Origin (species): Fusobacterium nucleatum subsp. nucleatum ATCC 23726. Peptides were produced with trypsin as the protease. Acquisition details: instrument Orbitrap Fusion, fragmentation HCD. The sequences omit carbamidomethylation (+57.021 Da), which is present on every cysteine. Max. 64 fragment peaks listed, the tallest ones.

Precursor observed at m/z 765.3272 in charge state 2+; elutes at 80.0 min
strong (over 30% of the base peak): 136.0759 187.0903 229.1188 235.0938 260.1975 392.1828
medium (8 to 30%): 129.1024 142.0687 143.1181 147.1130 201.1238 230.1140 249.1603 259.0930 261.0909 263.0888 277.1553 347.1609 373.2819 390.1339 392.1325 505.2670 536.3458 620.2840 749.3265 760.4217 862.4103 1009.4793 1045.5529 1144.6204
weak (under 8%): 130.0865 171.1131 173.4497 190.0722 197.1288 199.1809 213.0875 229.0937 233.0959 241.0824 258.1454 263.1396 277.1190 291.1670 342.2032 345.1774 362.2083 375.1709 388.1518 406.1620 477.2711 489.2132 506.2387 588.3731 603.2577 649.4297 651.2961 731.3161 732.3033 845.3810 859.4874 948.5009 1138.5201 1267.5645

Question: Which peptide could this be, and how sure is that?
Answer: MMEEFLENNNMK
Confidence: confident, 99%

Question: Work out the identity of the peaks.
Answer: {"y1+": 147.1130, "y4+": 506.2387, "y5+": 620.2840, "y6+": 749.3265, "y6++": 375.1709, "y7+": 862.4103, "y8+": 1009.4793, "y9+": 1138.5201, "y10+": 1267.5645, "b2+": 263.0888, "b3+": 392.1325, "y1-H2O+": 129.1024, "y1-NH3+": 130.0865, "y4-NH3+": 489.2132, "y5-NH3+": 603.2577, "y6-H2O+": 731.3161, "y6-NH3+": 732.3033, "y7-NH3+": 845.3810, "a2+": 235.0938, "internal EEF-H2O": 388.1518, "internal MEE": 390.1339, "internal EEF": 406.1620}

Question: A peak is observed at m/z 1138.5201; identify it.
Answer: The ion at m/z 1138.5201 is y9+, corresponding to the last 9 residues (EFLENNNMK), charge 1+.